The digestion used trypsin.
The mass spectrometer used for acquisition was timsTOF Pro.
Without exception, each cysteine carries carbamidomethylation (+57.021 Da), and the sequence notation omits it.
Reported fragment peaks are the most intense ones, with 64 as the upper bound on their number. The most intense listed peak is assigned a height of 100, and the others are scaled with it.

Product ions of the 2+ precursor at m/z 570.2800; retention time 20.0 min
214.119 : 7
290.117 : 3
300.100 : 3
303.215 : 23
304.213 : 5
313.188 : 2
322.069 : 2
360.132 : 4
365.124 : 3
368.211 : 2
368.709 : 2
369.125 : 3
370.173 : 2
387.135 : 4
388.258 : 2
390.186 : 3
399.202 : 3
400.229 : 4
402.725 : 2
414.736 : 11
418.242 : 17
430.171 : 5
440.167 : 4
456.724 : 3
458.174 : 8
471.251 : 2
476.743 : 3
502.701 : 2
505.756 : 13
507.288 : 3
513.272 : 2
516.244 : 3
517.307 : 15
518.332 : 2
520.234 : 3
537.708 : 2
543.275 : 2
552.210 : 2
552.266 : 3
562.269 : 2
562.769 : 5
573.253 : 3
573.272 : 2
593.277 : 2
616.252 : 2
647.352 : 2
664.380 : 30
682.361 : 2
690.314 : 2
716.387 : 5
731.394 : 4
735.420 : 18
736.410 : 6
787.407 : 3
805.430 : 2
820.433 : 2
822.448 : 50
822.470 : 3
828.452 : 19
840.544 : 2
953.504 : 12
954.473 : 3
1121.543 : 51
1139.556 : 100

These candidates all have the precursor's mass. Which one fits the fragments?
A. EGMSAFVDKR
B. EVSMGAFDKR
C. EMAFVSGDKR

A, sequence EGMSAFVDKR.

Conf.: 0.99
Ion assignments: 303.215 [y2]; 418.242 [y3]; 517.307 [y4]; 664.380 [y5]; 735.420 [y6]; 368.211 [y6^2]; 822.448 [y7]; 953.504 [y8]; 505.756 [y9^2]; 400.229 [y3-H2O]; 647.352 [y5-NH3]; 805.430 [y7-NH3]; 402.725 [y7-H2O^2]; 300.100 [b3-H2O]; 387.135 [b4-H2O]; 458.174 [b5-H2O]; 290.117 [a3]; 1139.556 [p]